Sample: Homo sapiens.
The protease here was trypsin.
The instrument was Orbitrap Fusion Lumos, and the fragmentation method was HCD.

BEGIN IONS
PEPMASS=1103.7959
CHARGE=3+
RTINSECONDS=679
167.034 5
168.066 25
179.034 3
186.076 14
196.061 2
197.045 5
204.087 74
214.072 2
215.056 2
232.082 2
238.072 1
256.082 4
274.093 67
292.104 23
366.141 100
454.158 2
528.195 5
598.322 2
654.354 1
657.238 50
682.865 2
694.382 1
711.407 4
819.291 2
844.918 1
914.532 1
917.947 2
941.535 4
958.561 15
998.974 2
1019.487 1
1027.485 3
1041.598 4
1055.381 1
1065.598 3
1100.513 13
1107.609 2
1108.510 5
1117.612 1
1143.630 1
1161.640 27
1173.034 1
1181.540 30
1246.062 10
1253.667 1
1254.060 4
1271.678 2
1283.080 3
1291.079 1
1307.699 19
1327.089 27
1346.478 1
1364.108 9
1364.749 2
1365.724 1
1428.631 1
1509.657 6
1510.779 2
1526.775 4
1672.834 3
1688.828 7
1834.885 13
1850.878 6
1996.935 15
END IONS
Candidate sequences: {"TPLTAN(+2350.83)ITK": "high"}
Explained intensity: 68%; Bonds covered: 2 of 8; Precursor neutral mass: 3308.366 Da
Assigned peaks: ox HexNAc-2H2O = 168.066, ox HexNAc-H2O = 186.076, ox HexNAc = 204.087, ox NeuAc-H2O = 274.093, ox NeuAc = 292.104, ox HexHexNAc = 366.141, ox Hex2HexNAc = 528.195, b6 = 598.322, Y1+Fuc²⁺ = 654.354, ox HexHexNAcNeuAc = 657.238, Y2²⁺ = 682.865, b7-NH3 = 694.382, b7 = 711.407, Y4²⁺ = 844.918, Y0 = 958.561, Y1 = 1161.640, Y1+Fuc = 1307.699, Y2+Fuc = 1510.779, Y3 = 1526.775, Y4 = 1688.828, Y5 = 1850.878